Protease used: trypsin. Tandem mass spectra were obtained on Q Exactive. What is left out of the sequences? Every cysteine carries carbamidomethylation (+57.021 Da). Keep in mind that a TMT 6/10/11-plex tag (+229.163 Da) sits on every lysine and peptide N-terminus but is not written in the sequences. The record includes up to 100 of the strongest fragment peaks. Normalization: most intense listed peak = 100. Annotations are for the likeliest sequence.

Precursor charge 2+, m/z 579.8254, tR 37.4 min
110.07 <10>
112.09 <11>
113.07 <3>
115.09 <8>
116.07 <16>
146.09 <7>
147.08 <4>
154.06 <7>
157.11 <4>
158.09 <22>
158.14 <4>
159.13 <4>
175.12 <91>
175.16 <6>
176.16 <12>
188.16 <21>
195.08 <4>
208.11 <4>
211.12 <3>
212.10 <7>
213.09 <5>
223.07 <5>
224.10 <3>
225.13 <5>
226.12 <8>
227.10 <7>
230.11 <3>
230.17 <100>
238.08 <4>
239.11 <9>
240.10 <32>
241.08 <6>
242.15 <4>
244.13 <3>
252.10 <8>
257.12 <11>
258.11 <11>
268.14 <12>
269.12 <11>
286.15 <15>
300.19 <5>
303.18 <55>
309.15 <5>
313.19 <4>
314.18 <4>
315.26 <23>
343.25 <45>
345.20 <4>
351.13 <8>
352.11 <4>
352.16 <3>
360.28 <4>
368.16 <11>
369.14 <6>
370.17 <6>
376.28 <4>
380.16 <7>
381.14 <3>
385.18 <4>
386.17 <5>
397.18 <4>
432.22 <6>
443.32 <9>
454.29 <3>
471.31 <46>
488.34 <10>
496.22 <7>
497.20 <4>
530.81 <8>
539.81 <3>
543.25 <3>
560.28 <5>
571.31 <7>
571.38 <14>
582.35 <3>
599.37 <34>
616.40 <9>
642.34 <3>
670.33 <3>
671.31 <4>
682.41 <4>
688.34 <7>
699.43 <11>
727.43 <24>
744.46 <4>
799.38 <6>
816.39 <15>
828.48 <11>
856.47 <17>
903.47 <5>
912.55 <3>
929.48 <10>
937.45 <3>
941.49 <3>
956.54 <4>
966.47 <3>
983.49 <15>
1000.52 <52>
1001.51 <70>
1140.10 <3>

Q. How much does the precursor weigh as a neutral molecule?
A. The value is 1157.636 Da, the product of (m/z − 1.00728) and 2.

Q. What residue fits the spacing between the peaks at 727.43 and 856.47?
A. That is a gap of 129.04, so it matches glutamate (E) (residue mass 129.04).

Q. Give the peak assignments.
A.
| m/z | ion |
|---|---|
| 112.09 | immonium R-NH3 |
| 157.11 | y1-H2O |
| 158.09 | y1-NH3 |
| 175.12 | y1 |
| 230.17 | intact tag |
| 286.15 | y2-NH3 |
| 303.18 | y2 |
| 315.26 | a1 |
| 343.25 | b1 |
| 368.16 | int. QQE-H2O |
| 385.18 | int. QQQ |
| 386.17 | int. QQE |
| 432.22 | y3 |
| 443.32 | a2 |
| 454.29 | b2-NH3 |
| 471.31 | b2 |
| 543.25 | y4-NH3 |
| 560.28 | y4 |
| 571.31 | precursor-NH3²⁺ |
| 571.38 | a3 |
| 582.35 | b3-NH3 |
| 599.37 | b3 |
| 670.33 | y5-H2O |
| 671.31 | y5-NH3 |
| 688.34 | y5 |
| 699.43 | a4 |
| 727.43 | b4 |
| 799.38 | y6-NH3 |
| 816.39 | y6 |
| 828.48 | a5 |
| 856.47 | b5 |

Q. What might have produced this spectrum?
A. LQQQEQR
Estimated probability: 99%

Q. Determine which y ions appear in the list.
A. y1, y2, y3, y4, y5 and y6.